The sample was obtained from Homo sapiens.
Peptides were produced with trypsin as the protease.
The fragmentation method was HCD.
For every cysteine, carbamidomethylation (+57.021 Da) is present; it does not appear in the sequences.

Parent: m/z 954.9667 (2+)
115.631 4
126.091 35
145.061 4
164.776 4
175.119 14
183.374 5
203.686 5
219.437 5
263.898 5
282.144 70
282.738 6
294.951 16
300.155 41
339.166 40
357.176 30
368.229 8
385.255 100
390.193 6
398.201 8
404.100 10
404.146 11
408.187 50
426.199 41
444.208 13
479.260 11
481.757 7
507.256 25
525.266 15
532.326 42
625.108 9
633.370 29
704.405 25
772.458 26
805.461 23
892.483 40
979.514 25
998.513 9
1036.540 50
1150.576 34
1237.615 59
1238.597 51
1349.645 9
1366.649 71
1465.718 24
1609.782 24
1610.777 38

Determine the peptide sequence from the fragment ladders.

The precursor has m/z 954.9667 and charge 2+, which gives a neutral mass of 1907.919 Da.

The y ladder begins at 19.018 (water plus a proton) and is read from the C-terminus:
y1 175.119: +156.101 = R
y3 385.255: +210.136 = possibly L/I + P (order not shown)
y4 532.326: +147.071 = F
y5 633.370: +101.044 = T
y6 704.405: +71.035 = A
y7 805.461: +101.056 = T
y8 892.483: +87.022 = S
y9 979.514: +87.031 = S
y10 1036.540: +57.026 = G
y11 1150.576: +114.036 = N
y12 1237.615: +87.039 = S
y13 1366.649: +129.034 = E
y14 1465.718: +99.069 = V
y16 1609.782: +144.064 = possibly G + S (order not shown)
MH+ exceeds the last y ion by 299.14, corresponding to possibly L/I + W (order not shown)

b-ion ladder, read starting at the N-terminus, from a single proton (1.007):
b2 300.155: +299.148 = possibly L/I + W (order not shown)
b3 357.176: +57.021 = G
b4 444.208: +87.032 = S

Combined: <299.148>GSVESNGSSTATF<210.136>R. These steps give only the mass of each gap.

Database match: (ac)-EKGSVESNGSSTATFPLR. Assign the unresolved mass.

The gap of 299.148 is (ac)-EK, calculated 299.148.
The gap of 210.136 is PL, calculated 210.137.
The whole peptide comes to 1907.922 Da, against 1907.919 measured.

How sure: 99%
Peak assignments: 175.12 y1 | 385.26 y3 | 532.33 y4 | 633.37 y5 | 704.41 y6 | 805.46 y7 | 892.48 y8 | 979.51 y9 | 1036.54 y10 | 1150.58 y11 | 1237.62 y12 | 1366.65 y13 | 1465.72 y14 | 1609.78 y16 | 300.16 b2 | 357.18 b3 | 444.21 b4 | 368.23 y3-NH3 | 481.76 y9-NH3 2+ | 1349.65 y13-NH3 | 282.14 b2-H2O | 339.17 b3-H2O | 426.20 b4-H2O | 525.27 b5-H2O | 145.06 int GS | 1610.78 y16 iso1